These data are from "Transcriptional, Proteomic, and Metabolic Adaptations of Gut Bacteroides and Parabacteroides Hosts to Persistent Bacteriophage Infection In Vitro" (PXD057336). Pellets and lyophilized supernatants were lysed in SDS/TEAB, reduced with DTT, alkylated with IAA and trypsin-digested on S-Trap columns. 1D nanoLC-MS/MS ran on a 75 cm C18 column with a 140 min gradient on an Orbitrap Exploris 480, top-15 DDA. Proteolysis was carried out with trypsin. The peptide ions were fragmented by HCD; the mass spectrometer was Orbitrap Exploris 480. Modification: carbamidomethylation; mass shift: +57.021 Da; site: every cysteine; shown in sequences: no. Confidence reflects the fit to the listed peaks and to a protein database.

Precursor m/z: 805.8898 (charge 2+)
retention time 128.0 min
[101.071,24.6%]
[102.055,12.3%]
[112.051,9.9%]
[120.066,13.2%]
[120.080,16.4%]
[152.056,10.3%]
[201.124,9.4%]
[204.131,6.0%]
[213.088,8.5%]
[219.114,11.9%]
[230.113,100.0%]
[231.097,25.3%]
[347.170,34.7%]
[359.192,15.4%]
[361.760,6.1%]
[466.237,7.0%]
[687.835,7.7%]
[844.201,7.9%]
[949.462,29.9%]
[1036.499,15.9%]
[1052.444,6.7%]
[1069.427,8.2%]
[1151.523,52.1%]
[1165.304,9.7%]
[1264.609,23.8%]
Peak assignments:
y4+ 466.237
y9+ 949.462
y10+ 1036.499
y11+ 1151.523
y12+ 1264.609
b2+ 219.114
b3+ 347.170
y13-H2O++ 687.835
Imm-Q 101.071
Imm-E 102.055
Imm-F 120.080
Peptide: FAQIDSPESGIMTSK (prob. 0.90)
PTMs: none
Formula: C69H111N17O25S
Calculated mass: 1609.7658 Da
Share of listed intensity explained: 50%
Bonds covered: 6 of 14
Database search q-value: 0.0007
Measured neutral mass: 1609.765 Da
Residues the ladder does not order: F1-A2, P7-I11, M12-K15